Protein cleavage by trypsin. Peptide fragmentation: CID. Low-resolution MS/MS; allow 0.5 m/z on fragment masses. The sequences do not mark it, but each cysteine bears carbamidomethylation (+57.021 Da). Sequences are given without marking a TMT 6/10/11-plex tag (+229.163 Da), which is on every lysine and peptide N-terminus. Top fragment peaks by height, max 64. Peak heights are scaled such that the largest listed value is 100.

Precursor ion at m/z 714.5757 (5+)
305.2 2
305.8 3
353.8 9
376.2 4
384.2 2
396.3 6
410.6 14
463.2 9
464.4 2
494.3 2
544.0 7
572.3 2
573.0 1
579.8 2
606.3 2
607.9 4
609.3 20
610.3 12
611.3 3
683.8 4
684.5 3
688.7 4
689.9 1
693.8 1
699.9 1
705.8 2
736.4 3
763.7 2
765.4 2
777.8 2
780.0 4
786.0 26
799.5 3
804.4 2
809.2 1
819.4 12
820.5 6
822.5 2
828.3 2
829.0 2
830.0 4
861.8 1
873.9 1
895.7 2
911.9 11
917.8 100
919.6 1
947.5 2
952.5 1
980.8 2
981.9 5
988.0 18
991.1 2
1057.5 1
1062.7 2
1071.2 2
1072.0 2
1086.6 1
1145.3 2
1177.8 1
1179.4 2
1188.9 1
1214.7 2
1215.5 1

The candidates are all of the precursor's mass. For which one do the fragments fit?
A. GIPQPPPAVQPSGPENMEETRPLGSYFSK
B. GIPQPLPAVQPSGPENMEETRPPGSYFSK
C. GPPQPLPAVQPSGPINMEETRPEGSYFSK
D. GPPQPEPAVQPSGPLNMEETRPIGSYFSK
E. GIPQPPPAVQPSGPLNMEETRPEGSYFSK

Choose C, GPPQPLPAVQPSGPINMEETRPEGSYFSK.

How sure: 99%
Fragment ions: 305.8 (y3 2+), 353.8 (b5 2+), 376.2 (y1), 463.2 (y2), 464.4 (y2 M+1), 572.3 (y8 2+), 609.3 (b4), 765.4 (y11 2+), 786.0 (y19 3+), 819.4 (b6), 820.5 (b6 M+1), 830.0 (y12 2+), 917.8 (y23 3+)